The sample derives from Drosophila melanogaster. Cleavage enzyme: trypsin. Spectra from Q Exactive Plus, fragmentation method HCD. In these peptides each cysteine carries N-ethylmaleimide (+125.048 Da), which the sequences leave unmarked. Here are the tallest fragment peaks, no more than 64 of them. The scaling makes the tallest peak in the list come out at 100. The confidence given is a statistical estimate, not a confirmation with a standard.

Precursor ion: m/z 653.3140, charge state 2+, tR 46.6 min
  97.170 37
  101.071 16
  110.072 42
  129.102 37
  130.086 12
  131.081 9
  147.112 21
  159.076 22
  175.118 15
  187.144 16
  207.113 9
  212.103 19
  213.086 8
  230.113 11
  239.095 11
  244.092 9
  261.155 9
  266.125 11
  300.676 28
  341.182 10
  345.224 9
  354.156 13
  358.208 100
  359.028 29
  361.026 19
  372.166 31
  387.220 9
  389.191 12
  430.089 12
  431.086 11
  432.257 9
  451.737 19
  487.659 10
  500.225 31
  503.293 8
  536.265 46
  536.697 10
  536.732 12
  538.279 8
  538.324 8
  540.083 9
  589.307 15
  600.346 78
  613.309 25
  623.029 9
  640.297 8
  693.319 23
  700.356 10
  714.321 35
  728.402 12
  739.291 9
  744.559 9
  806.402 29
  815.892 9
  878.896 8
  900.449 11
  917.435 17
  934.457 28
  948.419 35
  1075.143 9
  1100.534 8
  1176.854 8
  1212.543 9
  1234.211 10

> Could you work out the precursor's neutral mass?
The m/z less the proton mass (1.00728), all multiplied by 2, is 1304.613 Da.

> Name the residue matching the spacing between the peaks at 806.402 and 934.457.
With a residue mass of 128.059, glutamine (Q) matches the gap of 128.055.

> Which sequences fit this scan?
AYHQIYGDPNK
Probability: 0.99
Could also be: none in contention

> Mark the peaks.
101.071 (imm. Q), 110.072 (imm. H), 129.102 (y1-H2O), 130.086 (y1-NH3), 147.112 (y1), 207.113 (a2), 212.103 (internal-PN), 213.086 (internal-DP), 261.155 (y2), 266.125 (internal-HQ), 341.182 (y3-NH3), 354.156 (b3-H2O), 358.208 (y3), 372.166 (b3), 500.225 (b4), 536.265 (y9(2+)), 613.309 (b5), 693.319 (y6), 806.402 (y7), 917.435 (y8-NH3), 934.457 (y8), 948.419 (b8)